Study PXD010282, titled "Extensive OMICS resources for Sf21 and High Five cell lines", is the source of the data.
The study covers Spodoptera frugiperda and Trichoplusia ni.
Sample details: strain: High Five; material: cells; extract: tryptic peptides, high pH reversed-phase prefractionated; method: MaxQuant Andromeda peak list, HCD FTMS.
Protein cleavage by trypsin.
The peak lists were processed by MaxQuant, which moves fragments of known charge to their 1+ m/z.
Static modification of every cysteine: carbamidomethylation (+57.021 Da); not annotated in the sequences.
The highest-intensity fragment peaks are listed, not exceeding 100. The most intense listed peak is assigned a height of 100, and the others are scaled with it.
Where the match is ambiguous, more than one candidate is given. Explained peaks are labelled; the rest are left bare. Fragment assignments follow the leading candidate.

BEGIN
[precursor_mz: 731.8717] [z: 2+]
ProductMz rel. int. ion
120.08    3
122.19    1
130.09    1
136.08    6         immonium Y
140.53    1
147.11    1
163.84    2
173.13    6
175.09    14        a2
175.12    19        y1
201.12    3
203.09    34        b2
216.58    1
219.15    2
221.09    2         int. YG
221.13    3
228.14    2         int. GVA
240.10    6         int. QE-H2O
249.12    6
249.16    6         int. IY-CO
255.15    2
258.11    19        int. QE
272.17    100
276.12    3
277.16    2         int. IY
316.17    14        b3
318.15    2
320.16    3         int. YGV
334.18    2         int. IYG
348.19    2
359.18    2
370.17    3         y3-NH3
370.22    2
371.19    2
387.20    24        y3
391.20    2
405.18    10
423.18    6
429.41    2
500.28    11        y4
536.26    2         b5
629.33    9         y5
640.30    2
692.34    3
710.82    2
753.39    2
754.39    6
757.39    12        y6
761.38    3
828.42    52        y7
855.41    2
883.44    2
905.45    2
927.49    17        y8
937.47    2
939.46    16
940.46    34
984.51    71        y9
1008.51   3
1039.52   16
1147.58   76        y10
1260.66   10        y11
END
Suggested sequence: MAIYGVAQEIPDR (high)
PTMs: none
Share of listed intensity explained: 62%
Backbone bonds with an ion: 10 of 12
Source protein: sphinganine-1-phosphate aldolase (LOC113500470, A0A7E5W8S1)
Taxon: Trichoplusia ni
Measured neutral mass: 1461.729 Da
Order not shown by the fragments: M1-A2, P11-D12